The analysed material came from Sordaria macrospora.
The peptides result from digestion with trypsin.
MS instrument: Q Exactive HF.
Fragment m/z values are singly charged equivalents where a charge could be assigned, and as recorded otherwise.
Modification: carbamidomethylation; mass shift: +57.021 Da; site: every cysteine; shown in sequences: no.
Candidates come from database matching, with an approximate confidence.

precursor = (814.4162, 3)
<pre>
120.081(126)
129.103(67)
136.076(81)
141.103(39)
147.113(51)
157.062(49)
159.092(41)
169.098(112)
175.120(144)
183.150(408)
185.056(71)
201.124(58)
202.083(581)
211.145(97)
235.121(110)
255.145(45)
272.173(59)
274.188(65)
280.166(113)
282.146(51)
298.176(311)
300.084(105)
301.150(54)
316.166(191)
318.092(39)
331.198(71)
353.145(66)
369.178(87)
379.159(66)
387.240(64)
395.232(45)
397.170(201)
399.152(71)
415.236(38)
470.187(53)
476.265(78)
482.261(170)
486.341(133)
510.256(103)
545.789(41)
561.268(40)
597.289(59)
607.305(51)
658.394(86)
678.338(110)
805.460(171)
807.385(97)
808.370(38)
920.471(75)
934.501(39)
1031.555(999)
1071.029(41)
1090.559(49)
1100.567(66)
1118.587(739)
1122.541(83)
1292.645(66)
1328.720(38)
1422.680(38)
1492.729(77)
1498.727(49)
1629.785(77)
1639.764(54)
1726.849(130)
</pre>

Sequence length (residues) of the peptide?
23 residues in total.

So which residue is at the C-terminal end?
Arginine, i.e. R.

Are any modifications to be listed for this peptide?
Negative.

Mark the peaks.
120.081 imm. F | 175.120 y(1) | 185.056 b(2)-NH3 | 202.083 b(2) | 255.145 y(2)-NH3 | 272.173 y(2) | 301.150 b(3) | 316.166 PAF internal | 415.236 VPAF internal | 476.265 y(4) | 607.305 y(5) | 678.338 y(6) | 807.385 y(7) | 920.471 y(8) | 1071.029 y(20)++ | 1122.541 y(10) | 1292.645 y(12) | 1492.729 y(14) | 1629.785 y(15) | 1726.849 y(16)

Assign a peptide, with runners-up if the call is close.
* SNVPAFVPHAEGLAMLEAMGFPR: 0.90